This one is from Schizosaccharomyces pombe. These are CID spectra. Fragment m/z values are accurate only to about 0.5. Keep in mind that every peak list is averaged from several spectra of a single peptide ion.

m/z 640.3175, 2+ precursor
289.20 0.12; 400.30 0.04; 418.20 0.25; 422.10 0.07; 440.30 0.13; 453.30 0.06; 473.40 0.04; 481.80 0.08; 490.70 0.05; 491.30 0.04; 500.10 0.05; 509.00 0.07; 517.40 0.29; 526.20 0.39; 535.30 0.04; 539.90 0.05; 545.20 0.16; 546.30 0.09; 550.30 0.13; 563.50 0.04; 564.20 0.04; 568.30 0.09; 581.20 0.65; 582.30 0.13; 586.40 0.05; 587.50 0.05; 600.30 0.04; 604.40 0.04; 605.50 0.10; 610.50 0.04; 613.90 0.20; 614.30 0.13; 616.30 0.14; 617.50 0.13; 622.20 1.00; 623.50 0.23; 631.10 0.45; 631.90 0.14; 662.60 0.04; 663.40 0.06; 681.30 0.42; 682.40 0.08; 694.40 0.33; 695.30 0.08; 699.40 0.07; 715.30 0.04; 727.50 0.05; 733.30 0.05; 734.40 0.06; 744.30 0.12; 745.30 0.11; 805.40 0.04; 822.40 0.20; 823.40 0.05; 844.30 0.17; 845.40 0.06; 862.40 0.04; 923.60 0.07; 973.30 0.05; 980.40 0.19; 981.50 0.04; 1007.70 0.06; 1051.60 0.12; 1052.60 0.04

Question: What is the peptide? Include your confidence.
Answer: EVAGTQIYENR
Match probability: 99%

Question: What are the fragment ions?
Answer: 289.20 -> y2, 418.20 -> y3, 581.20 -> y4, 694.40 -> y5, 822.40 -> y6, 923.60 -> y7, 980.40 -> y8, 490.70 -> y8++, 1051.60 -> y9, 526.20 -> y9++, 586.40 -> b6, 699.40 -> b7, 862.40 -> b8, 400.30 -> y3-H2O, 564.20 -> y4-NH3, 805.40 -> y6-NH3, 517.40 -> y9-H2O++, 440.30 -> b5-H2O, 568.30 -> b6-H2O, 681.30 -> b7-H2O, 844.30 -> b8-H2O, 631.10 -> precursor-H2O++, 582.30 -> y4 M+1, 695.30 -> y5 M+1, 823.40 -> y6 M+1, 981.50 -> y8 M+1, 1052.60 -> y9 M+1